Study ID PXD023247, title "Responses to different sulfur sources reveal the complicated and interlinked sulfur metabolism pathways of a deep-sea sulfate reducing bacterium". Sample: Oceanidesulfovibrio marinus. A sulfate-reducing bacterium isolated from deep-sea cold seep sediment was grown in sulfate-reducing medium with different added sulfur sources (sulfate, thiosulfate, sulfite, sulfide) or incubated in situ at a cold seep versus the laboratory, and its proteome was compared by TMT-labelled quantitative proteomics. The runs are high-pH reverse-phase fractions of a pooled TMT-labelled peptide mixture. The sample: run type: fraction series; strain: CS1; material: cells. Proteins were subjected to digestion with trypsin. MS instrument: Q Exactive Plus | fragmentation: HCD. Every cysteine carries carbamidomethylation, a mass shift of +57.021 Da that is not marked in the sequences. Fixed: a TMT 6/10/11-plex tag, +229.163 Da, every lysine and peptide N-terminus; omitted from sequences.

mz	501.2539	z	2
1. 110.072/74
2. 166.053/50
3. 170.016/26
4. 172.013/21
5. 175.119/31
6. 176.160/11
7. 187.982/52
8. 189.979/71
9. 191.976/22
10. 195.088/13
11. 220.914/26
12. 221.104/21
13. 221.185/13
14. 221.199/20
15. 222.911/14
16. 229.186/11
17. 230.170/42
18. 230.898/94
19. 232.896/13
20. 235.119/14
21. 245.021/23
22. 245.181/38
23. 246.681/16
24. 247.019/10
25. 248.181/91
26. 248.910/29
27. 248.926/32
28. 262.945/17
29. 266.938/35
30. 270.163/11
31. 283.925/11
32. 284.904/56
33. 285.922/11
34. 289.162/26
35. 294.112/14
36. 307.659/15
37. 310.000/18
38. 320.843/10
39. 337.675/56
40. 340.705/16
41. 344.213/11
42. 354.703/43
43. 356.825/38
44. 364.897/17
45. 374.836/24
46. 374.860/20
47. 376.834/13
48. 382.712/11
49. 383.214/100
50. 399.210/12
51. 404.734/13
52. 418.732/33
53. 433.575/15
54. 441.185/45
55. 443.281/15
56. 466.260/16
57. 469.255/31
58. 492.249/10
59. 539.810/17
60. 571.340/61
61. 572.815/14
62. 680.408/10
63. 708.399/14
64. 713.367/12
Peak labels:
110.072  immonium H
166.053  y1
230.170  cleaved tag
294.112  y3
344.213  b1
354.703  b4^2+
383.214  b5^2+
418.732  b6^2+
443.281  b2
469.255  prec-CH4SO^2+
492.249  prec-H2O^2+
571.340  b3
680.408  a4
708.399  b4
Assignment: NVQHGAM[Oxidation]
Probability: 98%
Modifications: oxidation on M7
Chemical formula: C38[13C]4H69N12[15N]O13S
Mass error: -3.1 ppm
Cleavages seen: 6 of 6
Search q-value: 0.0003
Measured neutral mass: 1000.493 Da
Specificity: one end was not made by the enzyme